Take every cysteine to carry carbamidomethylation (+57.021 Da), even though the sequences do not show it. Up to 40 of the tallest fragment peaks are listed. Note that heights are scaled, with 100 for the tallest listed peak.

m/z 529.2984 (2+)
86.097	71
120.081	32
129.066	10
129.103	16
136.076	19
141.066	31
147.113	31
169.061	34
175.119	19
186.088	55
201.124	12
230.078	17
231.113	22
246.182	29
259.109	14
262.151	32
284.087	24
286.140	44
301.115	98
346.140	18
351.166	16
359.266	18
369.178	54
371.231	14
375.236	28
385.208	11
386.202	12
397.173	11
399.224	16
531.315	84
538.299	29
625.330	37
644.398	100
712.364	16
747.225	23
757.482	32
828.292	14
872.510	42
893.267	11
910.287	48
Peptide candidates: {"ANDLLGDIVK": "99%"}
Calculated monoisotopic mass: 1056.5815 Da | Mass error: +0.7 ppm | Bond coverage: 7 of 9 | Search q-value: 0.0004 | Precursor neutral mass: 1056.582 Da | Termini: one end was not made by the enzyme | Order not shown by the fragments: A1-N2, G6-D7
Fragment assignments: 86.10 -> L/I immonium, 129.10 -> y1-H2O, 147.11 -> y1, 169.06 -> b2-NH3, 186.09 -> b2, 230.08 -> ND internal, 246.18 -> y2, 284.09 -> b3-NH3, 286.14 -> LGD internal, 301.12 -> b3, 359.27 -> y3, 385.21 -> GDIV internal, 397.17 -> b4-NH3, 399.22 -> DLLG internal, 531.32 -> y5, 644.40 -> y6, 757.48 -> y7, 872.51 -> y8

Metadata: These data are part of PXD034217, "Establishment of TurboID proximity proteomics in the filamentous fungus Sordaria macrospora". Derived from Sordaria macrospora. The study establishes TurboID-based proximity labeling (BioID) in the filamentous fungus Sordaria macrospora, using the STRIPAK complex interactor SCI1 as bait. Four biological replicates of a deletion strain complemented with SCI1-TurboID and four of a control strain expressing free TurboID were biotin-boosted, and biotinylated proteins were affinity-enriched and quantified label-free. Recorded for this sample: material: mycelium; medium: Sordaria Westergaard's medium with 50 nM biotin and 40 mg/L arginine; time: 4 days growth; treatment: biotin boost 10 µM, 30 min; extract: biotin affinity purification (Strep-Tactin). Digestion protease: trypsin. The mass spectrometer used for acquisition was Q Exactive HF. Peaks come from MaxQuant's processed lists, in which most multiply charged fragments are given as 1+.